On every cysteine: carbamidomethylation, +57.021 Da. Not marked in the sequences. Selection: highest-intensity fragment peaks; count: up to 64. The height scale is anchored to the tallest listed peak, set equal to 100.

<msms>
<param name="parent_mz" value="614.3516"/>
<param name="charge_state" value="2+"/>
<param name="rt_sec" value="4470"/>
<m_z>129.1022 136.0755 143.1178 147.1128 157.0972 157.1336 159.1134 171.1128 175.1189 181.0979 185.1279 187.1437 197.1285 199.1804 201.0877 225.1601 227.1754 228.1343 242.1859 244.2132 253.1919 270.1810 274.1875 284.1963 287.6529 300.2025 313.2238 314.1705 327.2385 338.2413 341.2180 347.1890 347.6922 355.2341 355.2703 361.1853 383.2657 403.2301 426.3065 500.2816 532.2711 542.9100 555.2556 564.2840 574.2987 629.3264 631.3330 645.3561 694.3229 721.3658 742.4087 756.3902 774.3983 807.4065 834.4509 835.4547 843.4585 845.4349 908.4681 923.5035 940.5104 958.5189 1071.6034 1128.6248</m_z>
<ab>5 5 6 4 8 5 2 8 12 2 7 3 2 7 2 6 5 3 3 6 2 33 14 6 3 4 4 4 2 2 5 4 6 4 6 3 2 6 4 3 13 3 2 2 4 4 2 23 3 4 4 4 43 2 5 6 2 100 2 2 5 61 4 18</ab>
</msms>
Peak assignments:
  129.1022 a2
  143.1178 internal GI-CO
  157.0972 b2
  157.1336 internal LA-CO
  171.1128 internal GI
  175.1189 y1
  185.1279 internal LA
  199.1804 internal IL-CO
  201.0877 internal AE
  227.1754 internal IL
  242.1859 a3
  270.1810 b3
  274.1875 y2
  284.1963 internal GIL
  314.1705 internal LAE
  355.2341 internal GILA
  355.2703 a4
  383.2657 b4
  403.2301 y3
  532.2711 y4
  645.3561 y5
  756.3902 y6-H2O
  774.3983 y6
  845.4349 y7
  940.5104 y8-H2O
  958.5189 y8
  1071.6034 y9
  1128.6248 y10
Peptide call: VGILAEIEEVR (confidence 0.99)
Formula: C54H94N14O18; Monoisotopic mass: 1226.6871 Da; Mass error: +1.3 ppm; Explained intensity: 78%; Bond coverage: 10 of 10; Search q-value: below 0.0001; From protein: Myosin heavy chain (EHI_110180, C4LU72); Residues: 793-803; Organism: Entamoeba histolytica; Precursor neutral mass: 1226.689 Da; Order not fixed by the main ion series: none

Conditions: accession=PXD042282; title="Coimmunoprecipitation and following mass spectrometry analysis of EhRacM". Derived from Entamoeba histolytica HM-1:IMSS. Experimental condition: strain: HM-1:IMSS; material: trophozoites; genotype: HA-EhRacM overexpression; treatment: DSP crosslinking; medium: BIS medium; extract: anti-HA co-immunoprecipitation eluate. For digestion, trypsin was used. Tandem mass spectra were obtained on Orbitrap Fusion Lumos.